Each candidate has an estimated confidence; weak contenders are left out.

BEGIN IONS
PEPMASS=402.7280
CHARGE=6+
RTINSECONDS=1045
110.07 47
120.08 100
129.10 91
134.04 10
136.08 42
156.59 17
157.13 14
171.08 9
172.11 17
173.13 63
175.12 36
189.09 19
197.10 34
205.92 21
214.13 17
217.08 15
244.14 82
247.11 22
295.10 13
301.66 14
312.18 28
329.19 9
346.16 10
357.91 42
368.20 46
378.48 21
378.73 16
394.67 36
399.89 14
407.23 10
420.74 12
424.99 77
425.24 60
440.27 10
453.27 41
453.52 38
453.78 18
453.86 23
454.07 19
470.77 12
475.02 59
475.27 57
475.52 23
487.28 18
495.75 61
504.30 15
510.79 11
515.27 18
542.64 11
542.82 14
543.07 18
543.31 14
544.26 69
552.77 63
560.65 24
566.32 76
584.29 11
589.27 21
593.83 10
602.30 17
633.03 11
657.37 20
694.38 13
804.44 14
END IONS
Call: GRPGFSIADKKRRTGCIGAKHR
Probability correct: 0.99
Next best: none found
Mods: none
Molecular formula: C102H175N39O27S
Theoretical neutral mass: 2410.3240 Da
Precursor mass error: +0.1 ppm
Share of listed intensity explained: 31%
Bonds covered: 12 of 21
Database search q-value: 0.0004
Protein match: Large ribosomal subunit protein uL5 (RPL11, P62913)
Position in protein: 135-156
Organism: Homo sapiens
Precursor neutral mass: 2410.324 Da
What each peak is:
- 175.12: y1+
- 312.18: y2+
- 156.59: y2++
- 440.27: y3+
- 504.30: y13+++
- 542.64: y14+++
- 566.32: y15+++
- 633.03: y17+++
- 214.13: b2+
- 368.20: b4+
- 515.27: b5+
- 602.30: b6+
- 301.66: b6++
- 657.37: b12++
- 543.31: b15+++
- 197.10: b2-NH3+
- 584.29: b6-H2O+
- 487.28: a5+
- 399.89: precursor-NH3^6
- 804.44: precursor+++
- 110.07: imm. H
- 120.08: imm. F

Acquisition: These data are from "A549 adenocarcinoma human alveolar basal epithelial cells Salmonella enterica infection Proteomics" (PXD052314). The study's record names Escherichia coli and Homo sapiens. Conditions of this sample: strain: A549; material: cells. Protease: none. Instrument: Orbitrap Exploris 480 (fragmentation by HCD).